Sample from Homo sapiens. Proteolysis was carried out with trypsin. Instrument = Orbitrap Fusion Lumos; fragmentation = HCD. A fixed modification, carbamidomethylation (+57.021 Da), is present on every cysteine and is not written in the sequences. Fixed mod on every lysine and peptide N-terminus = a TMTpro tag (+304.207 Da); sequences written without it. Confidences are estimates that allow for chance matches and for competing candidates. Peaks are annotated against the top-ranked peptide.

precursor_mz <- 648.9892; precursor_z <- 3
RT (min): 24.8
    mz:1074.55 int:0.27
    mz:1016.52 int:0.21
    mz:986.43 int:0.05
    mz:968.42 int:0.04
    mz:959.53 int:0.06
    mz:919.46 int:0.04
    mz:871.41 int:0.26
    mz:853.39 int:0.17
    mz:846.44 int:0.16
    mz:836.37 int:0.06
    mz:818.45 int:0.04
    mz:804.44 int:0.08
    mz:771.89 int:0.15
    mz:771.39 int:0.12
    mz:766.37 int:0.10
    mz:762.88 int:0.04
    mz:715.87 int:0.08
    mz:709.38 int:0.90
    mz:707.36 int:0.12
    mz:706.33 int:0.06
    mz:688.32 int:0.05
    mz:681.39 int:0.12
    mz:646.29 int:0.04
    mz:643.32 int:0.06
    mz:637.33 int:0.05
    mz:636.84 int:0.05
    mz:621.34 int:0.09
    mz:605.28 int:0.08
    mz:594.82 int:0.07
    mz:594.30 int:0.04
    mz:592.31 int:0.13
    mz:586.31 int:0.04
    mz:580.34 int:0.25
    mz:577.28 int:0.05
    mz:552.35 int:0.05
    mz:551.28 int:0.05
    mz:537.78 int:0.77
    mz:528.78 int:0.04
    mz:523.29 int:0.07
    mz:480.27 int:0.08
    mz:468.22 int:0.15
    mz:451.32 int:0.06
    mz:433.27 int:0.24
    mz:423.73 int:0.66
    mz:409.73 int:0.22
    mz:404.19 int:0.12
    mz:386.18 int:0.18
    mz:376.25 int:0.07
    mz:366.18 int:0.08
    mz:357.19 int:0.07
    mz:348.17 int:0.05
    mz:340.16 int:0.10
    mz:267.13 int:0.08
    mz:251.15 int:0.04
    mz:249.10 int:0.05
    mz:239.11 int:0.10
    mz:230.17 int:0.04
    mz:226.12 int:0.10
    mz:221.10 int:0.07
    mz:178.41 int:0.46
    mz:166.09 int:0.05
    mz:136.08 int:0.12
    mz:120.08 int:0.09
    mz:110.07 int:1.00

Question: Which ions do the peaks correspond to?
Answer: 110.07 (imm(H)); 120.08 (imm(F)); 166.09 (y1); 221.10 (int. HT-H2O); 226.12 (int. PQ); 239.11 (int. HT); 251.15 (int. HL); 267.13 (y2); 340.16 (int. PQN); 366.18 (int. HLD); 386.18 (y3-H2O); 404.19 (y3); 423.73 (b4++); 433.27 (b1); 468.22 (int. PQNQ); 480.27 (b5++); 528.78 (b6-H2O++); 537.78 (b6++); 552.35 (a2); 580.34 (b2); 586.31 (b7++); 605.28 (int. PQNQH); 643.32 (precursor-NH3+++); 646.29 (y5); 681.39 (a3); 706.33 (int. PQNQHT); 707.36 (b9++); 709.38 (b3); 762.88 (b10-NH3++); 771.39 (b10++); 771.89 (b10++ iso1); 818.45 (a4); 846.44 (b4); 853.39 (y7-H2O); 871.41 (y7); 959.53 (b5); 968.42 (y8-H2O); 986.43 (y8); 1074.55 (b6)

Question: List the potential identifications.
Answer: QFEHLDPQNQHTF
Certainty: 99%

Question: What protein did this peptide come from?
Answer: Nucleobindin-1 (NUCB1, Q02818), residues 137 to 149.

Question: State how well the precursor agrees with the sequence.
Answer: theoretical_mz=648.9890; error=+0.4 ppm.

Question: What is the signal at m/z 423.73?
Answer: m/z 423.73 corresponds to b4++, i.e. the first 4 residues (QFEH), charge 2+.

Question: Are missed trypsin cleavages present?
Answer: None.